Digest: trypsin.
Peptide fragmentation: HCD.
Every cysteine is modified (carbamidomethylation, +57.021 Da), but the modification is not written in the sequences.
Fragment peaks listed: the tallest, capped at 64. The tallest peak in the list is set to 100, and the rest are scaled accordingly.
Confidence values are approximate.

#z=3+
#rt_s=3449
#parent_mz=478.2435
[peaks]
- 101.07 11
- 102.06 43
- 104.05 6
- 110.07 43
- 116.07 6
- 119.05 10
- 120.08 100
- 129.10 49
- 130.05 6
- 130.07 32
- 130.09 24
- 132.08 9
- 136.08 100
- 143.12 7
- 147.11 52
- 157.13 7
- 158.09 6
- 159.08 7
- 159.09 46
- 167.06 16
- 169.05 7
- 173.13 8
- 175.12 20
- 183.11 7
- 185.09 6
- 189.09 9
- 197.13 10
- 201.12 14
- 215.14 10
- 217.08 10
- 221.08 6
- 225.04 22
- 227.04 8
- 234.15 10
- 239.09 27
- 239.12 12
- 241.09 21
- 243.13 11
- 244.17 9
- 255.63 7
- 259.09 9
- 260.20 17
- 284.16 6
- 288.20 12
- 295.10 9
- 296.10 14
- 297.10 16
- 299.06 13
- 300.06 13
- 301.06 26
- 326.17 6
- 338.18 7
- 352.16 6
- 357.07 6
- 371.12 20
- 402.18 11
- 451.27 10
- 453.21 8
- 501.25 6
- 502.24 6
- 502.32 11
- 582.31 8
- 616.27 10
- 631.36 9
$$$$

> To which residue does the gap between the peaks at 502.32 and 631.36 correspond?
The two peaks differ by 129.04; this matches glutamate (E), residue mass 129.04.

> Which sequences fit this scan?
YTHVDWEELLK
Est. probability: 0.99
Other candidates: none

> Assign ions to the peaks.
102.06  immonium E
110.07  immonium H
129.10  y1-H2O
130.09  y1-NH3
136.08  immonium Y
147.11  y1
159.09  immonium W
260.20  y2
338.18  internal THV
352.16  internal HVD
402.18  b3
453.21  internal THVD
501.25  b4
502.32  y4
616.27  b5
631.36  y5

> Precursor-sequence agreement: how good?
The m/z calculates to 478.2418, so the error is +3.7 ppm.

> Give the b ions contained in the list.
b3, b4 and b5.

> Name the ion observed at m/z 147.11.
What appears at m/z 147.11 is y1, namely the last residue (K), charge 1+.